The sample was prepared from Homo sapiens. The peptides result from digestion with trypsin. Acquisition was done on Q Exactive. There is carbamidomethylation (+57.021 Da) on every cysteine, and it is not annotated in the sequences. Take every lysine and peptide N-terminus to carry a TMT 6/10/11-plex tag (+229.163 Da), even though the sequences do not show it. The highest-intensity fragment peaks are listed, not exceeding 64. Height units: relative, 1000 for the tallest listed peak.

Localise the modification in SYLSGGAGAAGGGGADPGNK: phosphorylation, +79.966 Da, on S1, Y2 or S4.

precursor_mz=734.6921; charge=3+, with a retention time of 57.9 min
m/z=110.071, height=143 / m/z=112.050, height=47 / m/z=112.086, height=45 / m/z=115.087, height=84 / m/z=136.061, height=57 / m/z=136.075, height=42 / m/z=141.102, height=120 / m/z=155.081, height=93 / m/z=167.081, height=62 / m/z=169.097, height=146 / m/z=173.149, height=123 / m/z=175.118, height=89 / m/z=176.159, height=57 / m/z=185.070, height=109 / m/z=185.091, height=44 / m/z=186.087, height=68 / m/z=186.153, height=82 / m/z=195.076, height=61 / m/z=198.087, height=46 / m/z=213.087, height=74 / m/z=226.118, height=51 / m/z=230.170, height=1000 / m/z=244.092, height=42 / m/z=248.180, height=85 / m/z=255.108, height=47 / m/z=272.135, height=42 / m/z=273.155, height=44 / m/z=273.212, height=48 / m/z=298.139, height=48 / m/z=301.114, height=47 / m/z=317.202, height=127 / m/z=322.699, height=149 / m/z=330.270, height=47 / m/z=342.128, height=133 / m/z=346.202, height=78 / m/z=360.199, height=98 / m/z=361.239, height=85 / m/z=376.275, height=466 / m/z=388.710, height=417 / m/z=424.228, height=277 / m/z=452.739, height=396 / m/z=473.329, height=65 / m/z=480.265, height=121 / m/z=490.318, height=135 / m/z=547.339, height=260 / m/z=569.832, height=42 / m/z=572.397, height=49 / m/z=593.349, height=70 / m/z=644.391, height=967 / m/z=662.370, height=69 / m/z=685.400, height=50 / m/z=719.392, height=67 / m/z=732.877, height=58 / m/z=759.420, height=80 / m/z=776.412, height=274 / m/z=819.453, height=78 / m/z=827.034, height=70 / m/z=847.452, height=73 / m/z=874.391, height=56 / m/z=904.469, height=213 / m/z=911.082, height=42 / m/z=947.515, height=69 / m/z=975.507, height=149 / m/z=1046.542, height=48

The modification lies on S4, hence SYLS(+79.97)GGAGAAGGGGADPGNK. The fragment evidence, b(2) at 480.265 and b(3) at 593.349, agrees with S4 but not with Y2. Placement on S4 fits b(1) at 317.202, b(2) at 480.265 and b(3) at 593.349; placement on S1 does not.

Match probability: 99%
Annotation:
| m/z | ion |
|---|---|
| 136.075 | imm Y |
| 186.087 | GGA internal |
| 230.170 | intact tag |
| 244.092 | GAD internal |
| 301.114 | GGAD internal |
| 317.202 | b(1) |
| 322.699 | y(4)^2 |
| 376.275 | y(1) |
| 480.265 | b(2) |
| 490.318 | y(2) |
| 547.339 | y(3) |
| 593.349 | b(3) |
| 644.391 | y(4) |
| 662.370 | b(4)-H3PO4 |
| 719.392 | b(5)-H3PO4 |
| 759.420 | y(5) |
| 776.412 | b(6)-H3PO4 |
| 847.452 | b(7)-H3PO4 |
| 874.391 | b(6) |
| 904.469 | b(8)-H3PO4 |
| 975.507 | b(9)-H3PO4 |
| 1046.542 | b(10)-H3PO4 |